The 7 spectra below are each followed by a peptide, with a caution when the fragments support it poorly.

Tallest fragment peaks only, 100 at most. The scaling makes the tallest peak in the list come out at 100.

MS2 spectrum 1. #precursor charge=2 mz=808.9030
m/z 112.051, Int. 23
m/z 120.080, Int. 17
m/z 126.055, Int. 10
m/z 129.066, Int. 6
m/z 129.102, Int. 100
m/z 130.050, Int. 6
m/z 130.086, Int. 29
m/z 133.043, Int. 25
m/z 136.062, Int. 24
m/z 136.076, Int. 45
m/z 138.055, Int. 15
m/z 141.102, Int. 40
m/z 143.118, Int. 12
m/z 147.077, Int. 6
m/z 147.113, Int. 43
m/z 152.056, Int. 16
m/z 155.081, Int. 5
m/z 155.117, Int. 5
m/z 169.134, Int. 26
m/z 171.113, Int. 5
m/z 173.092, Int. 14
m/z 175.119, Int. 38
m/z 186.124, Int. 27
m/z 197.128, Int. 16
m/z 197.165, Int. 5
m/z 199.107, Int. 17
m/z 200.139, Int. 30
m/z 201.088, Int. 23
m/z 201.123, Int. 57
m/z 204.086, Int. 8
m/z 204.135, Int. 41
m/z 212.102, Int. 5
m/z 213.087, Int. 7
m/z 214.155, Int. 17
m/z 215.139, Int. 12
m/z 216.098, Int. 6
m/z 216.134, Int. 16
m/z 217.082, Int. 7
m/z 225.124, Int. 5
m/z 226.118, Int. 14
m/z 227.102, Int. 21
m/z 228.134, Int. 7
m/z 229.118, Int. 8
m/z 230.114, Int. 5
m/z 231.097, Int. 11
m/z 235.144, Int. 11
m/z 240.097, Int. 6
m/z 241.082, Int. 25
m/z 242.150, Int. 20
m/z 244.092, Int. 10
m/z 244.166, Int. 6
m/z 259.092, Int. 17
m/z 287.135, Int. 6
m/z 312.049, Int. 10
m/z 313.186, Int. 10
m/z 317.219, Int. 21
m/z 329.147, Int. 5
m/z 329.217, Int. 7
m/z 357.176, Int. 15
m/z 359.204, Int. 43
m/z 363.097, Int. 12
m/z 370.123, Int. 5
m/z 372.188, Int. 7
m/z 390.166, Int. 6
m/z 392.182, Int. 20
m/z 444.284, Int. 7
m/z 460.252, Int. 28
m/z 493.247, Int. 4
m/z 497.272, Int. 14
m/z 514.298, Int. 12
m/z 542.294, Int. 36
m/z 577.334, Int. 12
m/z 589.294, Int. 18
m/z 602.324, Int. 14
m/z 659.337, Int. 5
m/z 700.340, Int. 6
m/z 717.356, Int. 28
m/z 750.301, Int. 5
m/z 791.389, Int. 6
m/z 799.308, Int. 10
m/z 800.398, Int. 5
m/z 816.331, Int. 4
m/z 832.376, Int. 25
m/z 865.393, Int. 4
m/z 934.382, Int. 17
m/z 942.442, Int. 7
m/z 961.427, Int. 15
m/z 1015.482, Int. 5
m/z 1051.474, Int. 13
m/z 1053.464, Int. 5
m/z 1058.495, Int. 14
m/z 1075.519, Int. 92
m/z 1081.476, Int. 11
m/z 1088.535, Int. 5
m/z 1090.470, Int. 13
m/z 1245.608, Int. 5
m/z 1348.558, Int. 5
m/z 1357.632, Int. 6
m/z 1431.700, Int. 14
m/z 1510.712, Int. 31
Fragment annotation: y1 +K 147.113, y5 602.324, y6 +D 717.356, y9 +PNF 1075.519, y11 +GL 1245.608, y13 +GE 1431.700, b3 +K[+57.0215]GE 372.188, b5 +GL 542.294, b9 1015.482, b12 +NNN 1357.632, y1-H2O 129.102, y1-NH3 130.086, y6-NH3 700.340, y8-NH3 961.427, y9-NH3 1058.495, b2-NH3 226.118, a5 514.298, prec-NH3++ 800.398, int. GEG 244.092, int. GEGL 357.176, imm F 120.080
Putative peptide: K[+57.0215]GEGLPNFDNNNIK - 0.50 or [+57.0215]-KGEGLPNFDNNNIK - 0.20 or KGE[+57.0215]GLPNFDNNNIK - 0.05
The fragments leave the site open.

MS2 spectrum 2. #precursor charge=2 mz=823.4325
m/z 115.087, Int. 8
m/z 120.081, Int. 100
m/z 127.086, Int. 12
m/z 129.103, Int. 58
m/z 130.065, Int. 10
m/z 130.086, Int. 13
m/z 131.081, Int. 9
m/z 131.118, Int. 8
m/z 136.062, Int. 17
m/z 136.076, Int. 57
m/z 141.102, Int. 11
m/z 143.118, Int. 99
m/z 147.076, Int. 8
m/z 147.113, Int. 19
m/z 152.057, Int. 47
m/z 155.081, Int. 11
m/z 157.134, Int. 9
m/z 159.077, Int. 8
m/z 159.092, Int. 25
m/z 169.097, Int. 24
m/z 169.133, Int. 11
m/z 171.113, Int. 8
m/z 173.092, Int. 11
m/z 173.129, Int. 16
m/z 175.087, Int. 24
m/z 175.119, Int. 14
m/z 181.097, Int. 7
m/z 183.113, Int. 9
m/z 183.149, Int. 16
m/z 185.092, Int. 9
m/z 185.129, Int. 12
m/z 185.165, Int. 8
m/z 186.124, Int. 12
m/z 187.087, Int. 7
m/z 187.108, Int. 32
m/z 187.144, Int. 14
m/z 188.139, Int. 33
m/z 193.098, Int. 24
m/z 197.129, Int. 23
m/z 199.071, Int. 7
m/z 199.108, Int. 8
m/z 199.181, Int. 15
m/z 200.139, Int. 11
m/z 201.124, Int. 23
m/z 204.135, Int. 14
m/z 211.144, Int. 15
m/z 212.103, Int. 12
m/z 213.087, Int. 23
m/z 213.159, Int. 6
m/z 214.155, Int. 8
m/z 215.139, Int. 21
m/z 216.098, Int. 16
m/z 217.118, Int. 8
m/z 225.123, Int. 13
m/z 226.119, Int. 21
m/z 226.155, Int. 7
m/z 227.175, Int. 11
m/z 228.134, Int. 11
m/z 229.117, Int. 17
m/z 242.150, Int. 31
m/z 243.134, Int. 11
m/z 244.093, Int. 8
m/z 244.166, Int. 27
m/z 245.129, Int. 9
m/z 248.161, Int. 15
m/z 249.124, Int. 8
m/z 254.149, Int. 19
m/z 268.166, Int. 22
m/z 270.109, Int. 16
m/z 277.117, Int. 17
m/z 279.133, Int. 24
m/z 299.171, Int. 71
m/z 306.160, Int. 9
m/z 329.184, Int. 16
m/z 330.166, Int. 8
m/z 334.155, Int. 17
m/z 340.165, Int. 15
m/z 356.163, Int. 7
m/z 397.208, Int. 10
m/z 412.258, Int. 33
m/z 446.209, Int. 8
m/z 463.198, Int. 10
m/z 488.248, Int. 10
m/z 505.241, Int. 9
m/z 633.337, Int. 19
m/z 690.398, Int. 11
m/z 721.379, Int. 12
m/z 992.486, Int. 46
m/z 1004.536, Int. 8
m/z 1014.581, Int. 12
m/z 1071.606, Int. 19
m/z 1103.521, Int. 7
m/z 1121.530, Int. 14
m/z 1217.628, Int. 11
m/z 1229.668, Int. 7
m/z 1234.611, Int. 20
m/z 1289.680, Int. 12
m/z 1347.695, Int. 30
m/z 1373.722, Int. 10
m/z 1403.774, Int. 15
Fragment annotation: y1 +K 147.113, y2 +G 204.135, y4 +WD 505.241, y5 +K 633.337, y8 +PFD 992.486, y9 +E 1121.530, y10 +L 1234.611, y11 +L 1347.695, b1 +[+57.0215]-L 171.113, b2 +Q 299.171, b3 +L 412.258, y1-H2O 129.103, y1-NH3 130.086, y2-H2O 186.124, y2-NH3 187.108, y9-H2O 1103.521, a1 143.118, int. PFDK 488.248, imm F 120.081, imm W 159.092
Putative peptide: [+57.0215]-LQLLEPFDKWDGK - 0.90
Formula: C77H116N18O22
Backbone bonds with an ion: 9 of 12

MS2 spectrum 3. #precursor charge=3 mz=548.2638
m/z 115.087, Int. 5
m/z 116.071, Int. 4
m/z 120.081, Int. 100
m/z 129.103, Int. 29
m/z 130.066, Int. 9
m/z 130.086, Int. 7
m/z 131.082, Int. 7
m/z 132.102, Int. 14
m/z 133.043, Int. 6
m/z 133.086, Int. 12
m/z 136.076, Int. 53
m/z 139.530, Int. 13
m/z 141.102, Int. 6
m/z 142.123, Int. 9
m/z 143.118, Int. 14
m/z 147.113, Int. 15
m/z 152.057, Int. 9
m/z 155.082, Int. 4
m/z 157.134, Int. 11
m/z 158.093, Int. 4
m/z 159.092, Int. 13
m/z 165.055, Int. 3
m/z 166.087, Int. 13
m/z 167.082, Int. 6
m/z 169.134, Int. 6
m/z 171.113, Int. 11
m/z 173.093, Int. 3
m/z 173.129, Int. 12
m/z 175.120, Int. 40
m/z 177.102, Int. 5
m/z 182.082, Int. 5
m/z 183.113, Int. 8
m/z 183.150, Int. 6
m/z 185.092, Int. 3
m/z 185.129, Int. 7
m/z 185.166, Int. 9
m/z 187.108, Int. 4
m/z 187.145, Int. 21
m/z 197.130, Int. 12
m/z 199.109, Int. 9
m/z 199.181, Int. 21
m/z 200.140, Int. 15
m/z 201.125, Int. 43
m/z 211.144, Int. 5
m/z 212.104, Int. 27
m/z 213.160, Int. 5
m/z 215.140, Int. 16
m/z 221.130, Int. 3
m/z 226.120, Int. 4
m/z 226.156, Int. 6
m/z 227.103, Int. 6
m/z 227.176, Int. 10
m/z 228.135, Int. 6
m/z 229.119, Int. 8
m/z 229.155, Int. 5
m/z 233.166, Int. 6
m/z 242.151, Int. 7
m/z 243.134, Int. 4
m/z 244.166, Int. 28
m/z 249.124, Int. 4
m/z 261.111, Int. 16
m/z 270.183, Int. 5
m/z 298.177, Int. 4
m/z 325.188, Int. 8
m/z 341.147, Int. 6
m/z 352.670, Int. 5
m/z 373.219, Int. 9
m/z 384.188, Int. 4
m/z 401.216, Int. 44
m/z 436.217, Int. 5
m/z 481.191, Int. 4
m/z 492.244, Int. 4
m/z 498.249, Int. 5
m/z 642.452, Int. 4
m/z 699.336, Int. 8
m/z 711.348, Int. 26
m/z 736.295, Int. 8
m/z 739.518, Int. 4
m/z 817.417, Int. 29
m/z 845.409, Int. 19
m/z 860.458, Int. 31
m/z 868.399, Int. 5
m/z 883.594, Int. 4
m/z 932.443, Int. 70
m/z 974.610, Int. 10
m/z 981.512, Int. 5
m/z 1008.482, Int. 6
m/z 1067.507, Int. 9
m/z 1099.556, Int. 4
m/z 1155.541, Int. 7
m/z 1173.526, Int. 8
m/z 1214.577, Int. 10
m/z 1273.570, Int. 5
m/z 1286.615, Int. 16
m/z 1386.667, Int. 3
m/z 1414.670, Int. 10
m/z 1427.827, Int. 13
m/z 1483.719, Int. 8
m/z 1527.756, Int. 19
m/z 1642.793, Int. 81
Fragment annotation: y1 +R 175.120, y3 +PE 401.216, y5 +YF 711.348, y7++ +PD[+37.9469] 481.191, y9 +VL 1173.526, y10 +L 1286.615, y11 +Q 1414.670, y12 +L 1527.756, b2 +DL 229.119, b8 932.443, y1-NH3 158.093, y3-NH3 384.188, a2 201.125, prec 1642.793, imm F 120.081, imm Y 136.076
Putative peptide: DLQLVLPDYFPER, carrying a calcium ion in place of two protons (+37.947 Da) at an undetermined site - 0.90

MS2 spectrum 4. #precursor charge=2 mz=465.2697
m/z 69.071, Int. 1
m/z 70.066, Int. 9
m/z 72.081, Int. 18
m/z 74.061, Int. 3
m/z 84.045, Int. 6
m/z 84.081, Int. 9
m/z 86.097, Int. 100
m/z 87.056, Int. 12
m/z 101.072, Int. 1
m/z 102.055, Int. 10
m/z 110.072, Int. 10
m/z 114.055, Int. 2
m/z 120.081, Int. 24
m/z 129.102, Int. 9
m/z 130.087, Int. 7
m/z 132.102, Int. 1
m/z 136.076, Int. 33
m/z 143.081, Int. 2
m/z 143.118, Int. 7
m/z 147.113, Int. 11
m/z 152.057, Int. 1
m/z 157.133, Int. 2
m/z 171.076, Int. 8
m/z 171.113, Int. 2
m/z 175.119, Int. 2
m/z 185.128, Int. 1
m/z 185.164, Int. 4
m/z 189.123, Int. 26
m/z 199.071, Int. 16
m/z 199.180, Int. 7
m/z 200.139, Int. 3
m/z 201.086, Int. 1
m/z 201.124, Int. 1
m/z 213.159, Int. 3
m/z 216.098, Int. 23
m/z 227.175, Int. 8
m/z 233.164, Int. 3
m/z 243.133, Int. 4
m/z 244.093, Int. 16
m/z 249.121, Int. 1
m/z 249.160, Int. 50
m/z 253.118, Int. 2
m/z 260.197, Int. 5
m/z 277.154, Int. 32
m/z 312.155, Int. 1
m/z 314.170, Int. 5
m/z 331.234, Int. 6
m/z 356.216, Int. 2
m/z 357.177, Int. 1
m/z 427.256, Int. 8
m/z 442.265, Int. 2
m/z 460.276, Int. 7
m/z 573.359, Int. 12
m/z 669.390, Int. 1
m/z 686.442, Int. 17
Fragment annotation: y1 +K 147.113, y2 +I 260.197, y3 +A 331.234, y4 +E 460.276, y5 +L 573.359, y6 +L 686.442, b2 +NE 244.093, b3 +L 357.177, y1-H2O 129.102, y1-NH3 130.087, y4-H2O 442.265, a1 87.056, a2 216.098, int. LEA 314.170, int. ELL 356.216, int. LLEA 427.256, imm E-H2O 84.045, imm K-NH3 84.081, imm L/I 86.097, imm E 102.055
Putative peptide: NELLEAIK - 0.99
Formula: C41H72N10O14
Backbone bonds with an ion: 6 of 7

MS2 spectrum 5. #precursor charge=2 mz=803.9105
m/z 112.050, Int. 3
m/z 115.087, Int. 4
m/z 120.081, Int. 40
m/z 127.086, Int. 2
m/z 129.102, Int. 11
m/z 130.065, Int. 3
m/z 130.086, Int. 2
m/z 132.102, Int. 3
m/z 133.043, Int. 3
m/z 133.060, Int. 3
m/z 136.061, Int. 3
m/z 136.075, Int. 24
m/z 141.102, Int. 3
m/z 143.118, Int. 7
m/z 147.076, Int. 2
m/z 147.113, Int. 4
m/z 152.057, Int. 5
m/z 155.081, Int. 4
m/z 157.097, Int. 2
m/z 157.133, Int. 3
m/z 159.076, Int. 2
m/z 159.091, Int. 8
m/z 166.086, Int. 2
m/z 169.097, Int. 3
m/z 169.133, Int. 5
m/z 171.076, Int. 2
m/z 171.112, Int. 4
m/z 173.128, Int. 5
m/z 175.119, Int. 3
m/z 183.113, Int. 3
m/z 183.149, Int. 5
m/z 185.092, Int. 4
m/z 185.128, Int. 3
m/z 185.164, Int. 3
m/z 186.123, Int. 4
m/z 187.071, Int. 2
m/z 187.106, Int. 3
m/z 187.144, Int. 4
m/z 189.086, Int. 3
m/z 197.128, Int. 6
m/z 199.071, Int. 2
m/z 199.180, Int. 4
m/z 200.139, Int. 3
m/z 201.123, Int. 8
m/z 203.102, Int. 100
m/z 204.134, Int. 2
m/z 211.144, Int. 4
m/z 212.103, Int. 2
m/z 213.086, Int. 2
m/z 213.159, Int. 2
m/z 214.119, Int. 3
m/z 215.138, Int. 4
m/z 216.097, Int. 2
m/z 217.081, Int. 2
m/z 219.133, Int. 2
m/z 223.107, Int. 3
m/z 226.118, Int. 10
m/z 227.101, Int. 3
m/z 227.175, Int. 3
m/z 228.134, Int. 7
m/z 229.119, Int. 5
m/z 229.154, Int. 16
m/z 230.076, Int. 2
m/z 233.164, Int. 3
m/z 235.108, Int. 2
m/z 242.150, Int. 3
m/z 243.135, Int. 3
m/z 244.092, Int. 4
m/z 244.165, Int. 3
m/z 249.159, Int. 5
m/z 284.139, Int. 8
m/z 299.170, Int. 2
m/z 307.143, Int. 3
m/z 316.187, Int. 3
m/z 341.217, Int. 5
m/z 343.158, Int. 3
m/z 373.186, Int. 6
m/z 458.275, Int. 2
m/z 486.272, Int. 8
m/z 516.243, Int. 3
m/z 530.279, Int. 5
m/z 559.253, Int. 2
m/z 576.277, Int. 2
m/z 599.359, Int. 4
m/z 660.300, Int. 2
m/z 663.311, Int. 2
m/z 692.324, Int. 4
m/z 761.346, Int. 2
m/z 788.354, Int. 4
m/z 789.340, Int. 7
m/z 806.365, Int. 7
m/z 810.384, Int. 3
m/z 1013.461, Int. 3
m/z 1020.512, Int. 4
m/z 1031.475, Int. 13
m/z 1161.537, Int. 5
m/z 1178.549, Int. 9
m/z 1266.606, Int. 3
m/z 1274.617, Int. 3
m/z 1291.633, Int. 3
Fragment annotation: y2 +PS 203.102, y3 +I 316.187, b2 +LG 171.112, b6 576.277, b8 +TE 806.365, b10 +PQ 1031.475, b11 +F 1178.549, b12 +I 1291.633, y2-H2O 185.092, b6-NH3 559.253, b7-NH3 660.300, b8-H2O 788.354, b8-NH3 789.340, b10-H2O 1013.461, b12-NH3 1274.617, a2 143.118, int. IP-CO 183.149, int. II-CO 199.180, int. IP 211.144, int. NT 216.097, int. PQ 226.118, int. EP 227.101, int. II 227.175, int. YA 235.108, int. PQF 373.186, int. PQFI 486.272, imm F 120.081, imm Y 136.075
Putative peptide: LGYAGNTEPQFIIPS - 0.99
Formula: C74H111N17O23
Backbone bonds with an ion: 7 of 14

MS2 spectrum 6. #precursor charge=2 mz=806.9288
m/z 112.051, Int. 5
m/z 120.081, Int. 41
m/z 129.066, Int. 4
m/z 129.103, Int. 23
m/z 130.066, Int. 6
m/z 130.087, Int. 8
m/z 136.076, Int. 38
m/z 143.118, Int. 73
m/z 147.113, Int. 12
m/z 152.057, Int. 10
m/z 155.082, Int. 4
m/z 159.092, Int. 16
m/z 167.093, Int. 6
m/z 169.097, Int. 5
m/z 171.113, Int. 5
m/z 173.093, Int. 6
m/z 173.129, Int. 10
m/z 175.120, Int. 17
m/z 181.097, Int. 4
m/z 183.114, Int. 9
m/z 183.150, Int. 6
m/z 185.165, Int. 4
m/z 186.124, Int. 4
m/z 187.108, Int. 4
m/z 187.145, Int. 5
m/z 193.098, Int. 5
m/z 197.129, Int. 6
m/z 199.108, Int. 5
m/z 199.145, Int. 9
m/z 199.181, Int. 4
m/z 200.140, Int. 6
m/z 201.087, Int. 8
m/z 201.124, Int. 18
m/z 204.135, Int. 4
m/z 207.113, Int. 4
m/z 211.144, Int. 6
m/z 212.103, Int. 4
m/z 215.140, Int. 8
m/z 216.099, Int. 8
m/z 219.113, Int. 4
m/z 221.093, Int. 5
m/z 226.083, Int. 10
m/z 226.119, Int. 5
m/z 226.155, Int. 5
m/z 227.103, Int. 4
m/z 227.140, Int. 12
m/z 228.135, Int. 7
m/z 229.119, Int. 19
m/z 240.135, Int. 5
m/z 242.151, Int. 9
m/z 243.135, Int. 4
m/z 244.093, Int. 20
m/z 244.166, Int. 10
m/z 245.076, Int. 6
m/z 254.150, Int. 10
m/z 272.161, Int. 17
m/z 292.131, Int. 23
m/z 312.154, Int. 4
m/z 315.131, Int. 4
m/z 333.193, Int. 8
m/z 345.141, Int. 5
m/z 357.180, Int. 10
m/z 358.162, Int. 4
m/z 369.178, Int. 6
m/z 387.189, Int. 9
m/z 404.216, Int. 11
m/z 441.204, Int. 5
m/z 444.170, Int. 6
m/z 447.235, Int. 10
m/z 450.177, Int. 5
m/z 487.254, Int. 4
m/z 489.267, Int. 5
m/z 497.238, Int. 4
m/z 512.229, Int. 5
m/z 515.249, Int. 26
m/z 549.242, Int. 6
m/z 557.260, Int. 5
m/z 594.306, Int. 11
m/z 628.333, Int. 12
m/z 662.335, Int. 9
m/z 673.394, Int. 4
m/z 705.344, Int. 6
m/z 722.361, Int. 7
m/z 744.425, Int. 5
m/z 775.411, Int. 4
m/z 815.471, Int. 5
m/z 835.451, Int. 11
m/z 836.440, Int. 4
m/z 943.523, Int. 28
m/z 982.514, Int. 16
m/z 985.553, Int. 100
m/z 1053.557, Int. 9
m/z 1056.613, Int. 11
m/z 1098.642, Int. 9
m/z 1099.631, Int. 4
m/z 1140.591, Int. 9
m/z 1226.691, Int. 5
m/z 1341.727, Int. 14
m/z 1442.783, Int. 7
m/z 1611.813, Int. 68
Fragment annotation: y1 +K 147.113, y5 489.267, y7 +AI 673.394, y8 +A 744.425, y9 +A 815.471, y11 +GA 943.523, y12 +L 1056.613, b2 +AE 201.087, b3 +N 315.131, b4 +E 444.170, b5 +L 557.260, y1-H2O 129.103, y1-NH3 130.087, y2-H2O 200.140, y2-NH3 201.124, y3-NH3 272.161, a2 173.093
Putative peptide: AENELLGAAAAIEAAAK - 0.90
Formula: C69H117N19O25
Backbone bonds with an ion: 10 of 16

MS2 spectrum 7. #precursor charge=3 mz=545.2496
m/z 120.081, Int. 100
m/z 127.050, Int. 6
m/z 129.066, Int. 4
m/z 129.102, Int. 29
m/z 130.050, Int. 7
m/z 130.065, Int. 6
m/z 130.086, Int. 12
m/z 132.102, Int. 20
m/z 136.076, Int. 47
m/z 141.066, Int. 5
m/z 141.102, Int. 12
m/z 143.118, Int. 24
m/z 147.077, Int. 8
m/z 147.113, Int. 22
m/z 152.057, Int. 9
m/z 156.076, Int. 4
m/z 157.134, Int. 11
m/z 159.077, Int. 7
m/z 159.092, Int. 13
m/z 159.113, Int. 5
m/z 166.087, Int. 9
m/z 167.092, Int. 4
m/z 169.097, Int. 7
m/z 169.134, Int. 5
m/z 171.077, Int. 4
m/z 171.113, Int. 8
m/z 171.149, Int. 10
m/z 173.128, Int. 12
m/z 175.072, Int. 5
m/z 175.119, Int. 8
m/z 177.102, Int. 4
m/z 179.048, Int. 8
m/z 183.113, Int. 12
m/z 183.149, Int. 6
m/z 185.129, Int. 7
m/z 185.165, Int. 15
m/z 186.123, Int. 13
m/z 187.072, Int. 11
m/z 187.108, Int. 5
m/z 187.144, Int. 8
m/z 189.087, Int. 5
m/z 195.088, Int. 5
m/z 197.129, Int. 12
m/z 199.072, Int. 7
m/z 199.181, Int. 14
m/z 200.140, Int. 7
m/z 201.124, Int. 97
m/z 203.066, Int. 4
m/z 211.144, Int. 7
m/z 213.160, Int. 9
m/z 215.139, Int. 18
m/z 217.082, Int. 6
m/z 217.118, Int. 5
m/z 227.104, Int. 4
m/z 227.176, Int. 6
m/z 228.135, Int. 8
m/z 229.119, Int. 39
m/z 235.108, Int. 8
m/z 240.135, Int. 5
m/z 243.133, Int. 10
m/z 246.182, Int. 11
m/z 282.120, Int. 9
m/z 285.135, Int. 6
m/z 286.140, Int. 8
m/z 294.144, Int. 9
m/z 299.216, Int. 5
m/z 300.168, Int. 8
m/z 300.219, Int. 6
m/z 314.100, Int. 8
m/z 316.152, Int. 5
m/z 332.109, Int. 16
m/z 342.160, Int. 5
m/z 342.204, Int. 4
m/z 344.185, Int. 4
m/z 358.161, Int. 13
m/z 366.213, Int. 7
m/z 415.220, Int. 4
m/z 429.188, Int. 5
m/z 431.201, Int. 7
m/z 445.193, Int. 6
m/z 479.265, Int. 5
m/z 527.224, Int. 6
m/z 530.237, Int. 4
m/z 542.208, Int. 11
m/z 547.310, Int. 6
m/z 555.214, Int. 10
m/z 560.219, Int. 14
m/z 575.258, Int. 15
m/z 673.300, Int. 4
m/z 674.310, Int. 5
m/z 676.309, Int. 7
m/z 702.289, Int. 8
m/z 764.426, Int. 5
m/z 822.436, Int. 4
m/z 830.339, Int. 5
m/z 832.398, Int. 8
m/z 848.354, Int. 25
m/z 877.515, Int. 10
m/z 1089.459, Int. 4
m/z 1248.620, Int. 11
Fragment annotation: y1 +Q 147.077, y2 +F 294.144, y3 +H 431.201, y5 +SG 575.258, y6 +T 676.309, y8 +GD 848.354, b2 +DL 229.119, b3 +E 358.161, b4 +S 445.193, b5 +D 560.219, b6 +I 673.300, y1-H2O 129.066, y1-NH3 130.050, y8-H2O 830.339, b5-H2O 542.208, a2 201.124, int. SGH 282.120, int. IGD 286.140, int. ESD-H2O 314.100, int. SDI 316.152, int. ESD 332.109, int. DII 342.204, int. SGHF 429.188, imm F 120.081
Putative peptide: DLESDIIGDTSGHFQ - 0.99
Formula: C69H104N18O28
Backbone bonds with an ion: 11 of 14

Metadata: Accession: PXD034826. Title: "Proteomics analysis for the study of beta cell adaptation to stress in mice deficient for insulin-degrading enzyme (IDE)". Taxon: Mus musculus. Proteins were digested with trypsin. Acquired on timsTOF. The peak lists were processed by MaxQuant, which moves fragments of known charge to their 1+ m/z.